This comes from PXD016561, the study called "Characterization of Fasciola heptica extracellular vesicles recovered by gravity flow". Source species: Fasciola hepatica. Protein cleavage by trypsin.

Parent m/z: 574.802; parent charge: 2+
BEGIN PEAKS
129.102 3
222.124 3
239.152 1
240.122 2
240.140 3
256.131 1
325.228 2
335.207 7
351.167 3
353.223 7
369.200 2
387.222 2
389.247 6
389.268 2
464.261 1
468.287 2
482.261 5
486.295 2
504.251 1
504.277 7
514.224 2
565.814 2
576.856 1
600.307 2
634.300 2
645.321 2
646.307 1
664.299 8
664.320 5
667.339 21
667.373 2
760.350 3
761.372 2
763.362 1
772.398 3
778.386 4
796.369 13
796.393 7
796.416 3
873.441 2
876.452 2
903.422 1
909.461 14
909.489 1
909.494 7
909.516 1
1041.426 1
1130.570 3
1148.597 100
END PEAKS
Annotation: y3 +ITR at 389.25, y4 +D at 504.28, y5 +Y at 667.34, y6 +E at 796.39, y7 +L at 909.46, b3 +[Gln->pyro-Glu]-QKL at 353.22, b4 +E at 482.26, b5 +Y at 645.32, b6 +D at 760.35, b7 +I at 873.44, y6-18 at 778.39, b2-18 at 222.12, b3-18 at 335.21, a3 at 325.23, precursor at 1148.60
Sequences that fit:
1. [Gln->pyro-Glu]-QKLEYDITR - 99%
Formula: C51H81N13O17
Monoisotopic mass: 1147.5873 Da
Bond coverage: 6 of 8
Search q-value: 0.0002
Source protein: Uncharacterized protein (D915_000797, A0A2H1CUX4)
Location: 261-269
Organism: Fasciola hepatica
Observed mass: 1147.589 Da